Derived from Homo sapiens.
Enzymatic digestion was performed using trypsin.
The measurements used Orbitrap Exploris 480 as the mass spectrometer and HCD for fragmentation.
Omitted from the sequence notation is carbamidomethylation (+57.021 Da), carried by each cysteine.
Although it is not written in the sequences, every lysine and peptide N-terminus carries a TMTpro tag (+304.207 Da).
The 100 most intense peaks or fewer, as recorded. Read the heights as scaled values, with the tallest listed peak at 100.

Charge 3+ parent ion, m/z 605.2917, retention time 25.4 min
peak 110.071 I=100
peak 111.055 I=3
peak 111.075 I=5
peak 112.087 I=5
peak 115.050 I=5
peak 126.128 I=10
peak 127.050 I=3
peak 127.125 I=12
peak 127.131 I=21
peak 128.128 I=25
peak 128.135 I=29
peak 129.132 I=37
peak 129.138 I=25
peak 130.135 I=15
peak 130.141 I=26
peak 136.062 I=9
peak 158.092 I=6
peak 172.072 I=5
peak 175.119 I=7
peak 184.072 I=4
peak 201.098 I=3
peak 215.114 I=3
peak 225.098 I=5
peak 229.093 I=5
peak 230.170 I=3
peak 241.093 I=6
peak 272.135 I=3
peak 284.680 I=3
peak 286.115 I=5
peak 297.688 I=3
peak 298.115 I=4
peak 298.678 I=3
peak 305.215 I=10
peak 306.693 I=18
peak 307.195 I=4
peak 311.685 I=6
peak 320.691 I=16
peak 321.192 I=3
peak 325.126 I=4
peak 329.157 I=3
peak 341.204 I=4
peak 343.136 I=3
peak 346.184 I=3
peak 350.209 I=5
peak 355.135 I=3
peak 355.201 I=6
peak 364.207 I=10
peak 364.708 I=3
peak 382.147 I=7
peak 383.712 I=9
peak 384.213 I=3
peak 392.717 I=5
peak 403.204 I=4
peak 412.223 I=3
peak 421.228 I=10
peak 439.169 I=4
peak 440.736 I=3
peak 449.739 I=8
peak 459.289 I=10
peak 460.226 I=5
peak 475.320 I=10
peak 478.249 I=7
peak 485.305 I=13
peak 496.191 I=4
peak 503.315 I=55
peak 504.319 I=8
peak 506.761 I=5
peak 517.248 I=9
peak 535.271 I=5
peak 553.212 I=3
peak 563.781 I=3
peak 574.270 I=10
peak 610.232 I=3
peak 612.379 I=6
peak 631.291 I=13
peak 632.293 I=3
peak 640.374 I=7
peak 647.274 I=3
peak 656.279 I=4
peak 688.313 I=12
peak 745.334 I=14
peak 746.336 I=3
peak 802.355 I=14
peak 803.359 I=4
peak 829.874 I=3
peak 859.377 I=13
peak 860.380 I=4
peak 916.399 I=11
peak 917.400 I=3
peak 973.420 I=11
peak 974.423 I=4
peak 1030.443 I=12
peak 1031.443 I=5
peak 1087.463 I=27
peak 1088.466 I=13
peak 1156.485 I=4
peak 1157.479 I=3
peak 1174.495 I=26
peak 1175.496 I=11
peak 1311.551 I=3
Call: PTHSGGGGGGGGGGGGGGGGR 0.99
Modified residues: only the fixed ones
Elemental formula: C64[13C]7H113N27[15N]2O27
Calculated monoisotopic mass: 1812.8536 Da
Mass error: -0.2 ppm
Bond coverage: 17 of 20
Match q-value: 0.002
Taxon: Homo sapiens
Precursor neutral mass: 1812.853 Da
Order taken from the database: P1-T2
Assigned peaks:
  175.119 y1
  346.184 y4
  403.204 y5
  460.226 y6
  517.248 y7
  574.270 y8
  631.291 y9
  688.313 y10
  745.334 y11
  802.355 y12
  859.377 y13
  916.399 y14
  973.420 y15
  1030.443 y16
  1087.463 y17
  1174.495 y18
  1311.551 y19
  656.279 y19^2+
  503.315 b2
  640.374 b3
  320.691 b3^2+
  364.207 b4^2+
  392.717 b5^2+
  421.228 b6^2+
  449.739 b7^2+
  478.249 b8^2+
  506.761 b9^2+
  535.271 b10^2+
  563.781 b11^2+
  158.092 y1-NH3
  215.114 y2-NH3
  272.135 y3-NH3
  329.157 y4-NH3
  1156.485 y18-H2O
  647.274 y19-H2O^2+
  485.305 b2-H2O
  311.685 b3-H2O^2+
  355.201 b4-H2O^2+
  383.712 b5-H2O^2+
  412.223 b6-H2O^2+
  440.736 b7-H2O^2+
  475.320 a2
  612.379 a3
  115.050 int GG
  172.072 int GGG
  225.098 int HS
  229.093 int GGGG
  110.071 imm(H)
  112.087 imm(R-NH3)
  305.215 whole tag
  126.128 reporter ion
  127.125 reporter ion
  127.131 reporter ion
  128.128 reporter ion
  128.135 reporter ion
  129.132 reporter ion
  129.138 reporter ion
  130.135 reporter ion
  130.141 reporter ion
  111.075 imm(H) isotope
  321.192 b3^2+ isotope
  364.708 b4^2+ isotope
  384.213 b5-H2O^2+ isotope
  504.319 b2 isotope
  632.293 y9 isotope
  746.336 y11 isotope
  803.359 y12 isotope
  860.380 y13 isotope
  917.400 y14 isotope
  974.423 y15 isotope
  1031.443 y16 isotope
  1088.466 y17 isotope
  1157.479 y18-H2O isotope
  1175.496 y18 isotope